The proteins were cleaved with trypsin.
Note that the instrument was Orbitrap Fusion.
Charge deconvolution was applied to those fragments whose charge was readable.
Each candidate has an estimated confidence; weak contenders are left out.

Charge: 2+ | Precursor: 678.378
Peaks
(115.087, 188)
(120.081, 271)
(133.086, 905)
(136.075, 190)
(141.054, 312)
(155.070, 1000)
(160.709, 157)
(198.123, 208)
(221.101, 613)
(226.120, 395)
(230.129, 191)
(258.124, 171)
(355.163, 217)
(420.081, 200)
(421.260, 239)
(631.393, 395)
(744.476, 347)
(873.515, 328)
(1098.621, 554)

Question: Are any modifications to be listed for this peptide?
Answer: Nope.

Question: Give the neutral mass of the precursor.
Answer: 1354.741 Da. Working: subtract the proton mass 1.00728 from the m/z, then multiply by 2.

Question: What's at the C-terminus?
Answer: The residue is arginine (R).

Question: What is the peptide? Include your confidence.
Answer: AWPQELPLFVR [firm]

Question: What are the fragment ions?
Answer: 120.081 -> Imm-F, 230.129 -> a2, 258.124 -> b2, 355.163 -> PQE internal, 421.260 -> y3, 631.393 -> y5, 744.476 -> y6, 873.515 -> y7, 1098.621 -> y9

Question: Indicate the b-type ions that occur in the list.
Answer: b2.